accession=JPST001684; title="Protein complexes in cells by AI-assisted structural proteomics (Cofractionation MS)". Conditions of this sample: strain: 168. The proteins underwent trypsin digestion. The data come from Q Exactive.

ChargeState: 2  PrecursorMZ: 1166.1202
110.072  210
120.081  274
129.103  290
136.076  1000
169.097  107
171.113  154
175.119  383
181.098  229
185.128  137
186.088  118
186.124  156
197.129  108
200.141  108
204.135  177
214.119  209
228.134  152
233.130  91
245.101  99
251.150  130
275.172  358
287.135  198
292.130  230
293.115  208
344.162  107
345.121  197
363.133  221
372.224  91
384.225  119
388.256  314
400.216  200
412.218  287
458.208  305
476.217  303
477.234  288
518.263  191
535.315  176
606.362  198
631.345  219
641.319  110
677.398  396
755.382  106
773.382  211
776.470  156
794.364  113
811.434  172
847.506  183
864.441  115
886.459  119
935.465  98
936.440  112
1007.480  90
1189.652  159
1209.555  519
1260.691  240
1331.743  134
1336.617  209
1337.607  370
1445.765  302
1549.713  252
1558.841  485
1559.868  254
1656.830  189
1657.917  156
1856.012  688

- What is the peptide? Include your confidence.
  1) IGGTM[Oxidation]PTVLNAANEVAVAAFLAGK [99%]

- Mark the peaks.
  1856.012 y19+, 1558.841 y16+, 677.398 y7+, 275.172 y3+, 388.256 y4+, 458.208 b5-H2O+, 476.217 b5+, 1445.765 y15+, 129.103 y1-H2O+, 412.218 b5-CH4SO+, 120.081 imm. F, 1260.691 y13+, 363.133 internal-GGTM[Oxidation], 773.382 b8+, 606.362 y6+, 847.506 y9+, 204.135 y2+, 535.315 y5+, 1189.652 y12+, 1657.917 y17+, 186.124 y2-H2O+, 776.470 y8+, 171.113 b2+, 228.134 b3+, 185.128 internal-LA, 1331.743 y14+, 886.459 b9+, 186.088 internal-NA, 200.141 a3+, 755.382 b8-H2O+

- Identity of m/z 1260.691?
  Assignment for m/z 1260.691: y13+, i.e. the last 13 residues (ANEVAVAAFLAGK), charge 1+.